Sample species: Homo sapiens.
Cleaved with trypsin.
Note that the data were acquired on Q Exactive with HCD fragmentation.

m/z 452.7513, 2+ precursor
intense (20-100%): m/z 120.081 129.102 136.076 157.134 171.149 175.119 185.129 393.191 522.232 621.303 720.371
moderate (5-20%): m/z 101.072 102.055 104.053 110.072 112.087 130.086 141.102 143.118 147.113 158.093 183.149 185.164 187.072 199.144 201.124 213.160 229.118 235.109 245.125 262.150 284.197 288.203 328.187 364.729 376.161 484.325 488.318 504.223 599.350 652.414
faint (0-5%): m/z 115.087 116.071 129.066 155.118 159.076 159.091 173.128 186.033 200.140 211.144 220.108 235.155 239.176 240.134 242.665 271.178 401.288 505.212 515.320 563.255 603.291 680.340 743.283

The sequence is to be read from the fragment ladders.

For the precursor at m/z 452.7513 in charge state 2+, the neutral mass is 903.488 Da.

y ions, from the C-terminus, starting at water plus a proton (19.018):
y1 175.119: +156.101 = R
y2 262.150: +87.031 = S
y3 393.191: +131.041 = M
y4 522.232: +129.041 = E
y5 621.303: +99.071 = V
y6 720.371: +99.068 = V
What is left from the last y ion to MH+: 184.12 = tentatively A + L/I, order unknown

b series, N-terminal end first, starting from the mass of a proton (1.007):
b2 185.129: +184.122 = tentatively A + L/I, order unknown
b3 284.197: +99.068 = V

Reading, N- to C-terminus: (184.122 Da)VVEMSR (unresolved stretches are given as masses).

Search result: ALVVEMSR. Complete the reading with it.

AL weighs 184.121, for the gap of 184.122.
The peptide's calculated mass is 903.485 Da.

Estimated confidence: 0.99
Peak identities: 175.119 (y1); 262.150 (y2); 393.191 (y3); 522.232 (y4); 621.303 (y5); 720.371 (y6); 185.129 (b2); 284.197 (b3); 158.093 (y1-NH3); 245.125 (y2-NH3); 376.161 (y3-NH3); 504.223 (y4-H2O); 505.212 (y4-NH3); 603.291 (y5-H2O); 157.134 (a2); 171.149 (int VV-CO); 185.164 (int LV-CO); 199.144 (int VV); 201.124 (int VE-CO); 213.160 (int LV); 229.118 (int VE); 328.187 (int VVE); 102.055 (Imm-E); 104.053 (Imm-M); 112.087 (Imm-R-NH3)